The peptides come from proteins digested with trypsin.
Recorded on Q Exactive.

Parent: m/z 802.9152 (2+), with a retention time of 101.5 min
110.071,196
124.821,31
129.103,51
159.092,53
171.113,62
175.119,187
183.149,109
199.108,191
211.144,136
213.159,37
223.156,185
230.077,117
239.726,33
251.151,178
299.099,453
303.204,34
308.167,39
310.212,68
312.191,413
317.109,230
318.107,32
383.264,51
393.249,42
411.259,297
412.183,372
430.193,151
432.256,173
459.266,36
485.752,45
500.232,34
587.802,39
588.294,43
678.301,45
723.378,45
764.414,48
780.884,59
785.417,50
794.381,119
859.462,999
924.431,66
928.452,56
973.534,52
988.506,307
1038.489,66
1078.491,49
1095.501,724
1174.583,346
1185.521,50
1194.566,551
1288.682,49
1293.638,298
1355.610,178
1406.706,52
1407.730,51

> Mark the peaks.
y1 +R 175.12
y4 +AVN 459.27
y7 +TGF 764.41
y8 +C(+57.02) 924.43
y9 +N 1038.49
y10 +G 1095.50
y11 +V 1194.57
y12 +V 1293.64
y13 +I 1406.71
b2 +TP 199.11
b3 +I 312.19
b4 +V 411.26
y10-NH3 1078.49
b4-H2O 393.25
a2 171.11
a4 383.26
int. PIV 310.21

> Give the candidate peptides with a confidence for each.
TPIVVGNC(+57.02)TGFAVNR
Assignment confidence: confident, 99%
Close rivals: none

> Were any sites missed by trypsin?
Zero.

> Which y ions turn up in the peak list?
y1, y4, y7, y8, y9, y10, y11, y12 and y13.

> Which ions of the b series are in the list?
b2, b3 and b4.

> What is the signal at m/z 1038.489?
Ion y9 is the peak at m/z 1038.489: the last 9 residues (NCTGFAVNR), charge 1+.